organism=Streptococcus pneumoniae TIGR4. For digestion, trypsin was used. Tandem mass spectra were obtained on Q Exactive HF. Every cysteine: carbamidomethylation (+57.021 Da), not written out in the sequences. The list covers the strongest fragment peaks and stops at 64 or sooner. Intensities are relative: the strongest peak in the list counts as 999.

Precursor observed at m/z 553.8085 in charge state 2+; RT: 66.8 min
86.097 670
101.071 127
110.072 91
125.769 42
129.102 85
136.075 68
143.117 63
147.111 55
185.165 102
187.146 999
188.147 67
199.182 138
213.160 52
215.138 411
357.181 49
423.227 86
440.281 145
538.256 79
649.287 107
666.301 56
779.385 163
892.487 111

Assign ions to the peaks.
147.111	y1
423.227	y3
538.256	y4
666.301	y5
779.385	y6
892.487	y7
215.138	b2
129.102	y1-H2O
649.287	y5-NH3
187.146	a2
86.097	Imm-L/I
101.071	Imm-Q

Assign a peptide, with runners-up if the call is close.
TLIIQDFEK
Confidence: 99%

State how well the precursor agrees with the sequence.
theoretical_mz=553.8082; error=+0.5 ppm.

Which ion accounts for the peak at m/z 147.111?
The m/z 147.111 peak is y1, meaning the last residue (K), charge 1+.

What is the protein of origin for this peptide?
Glutamyl-tRNA(Gln) amidotransferase subunit A (gatA, Q97SE6), residues 381 to 389.

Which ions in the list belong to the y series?
y1, y3, y4, y5, y6 and y7.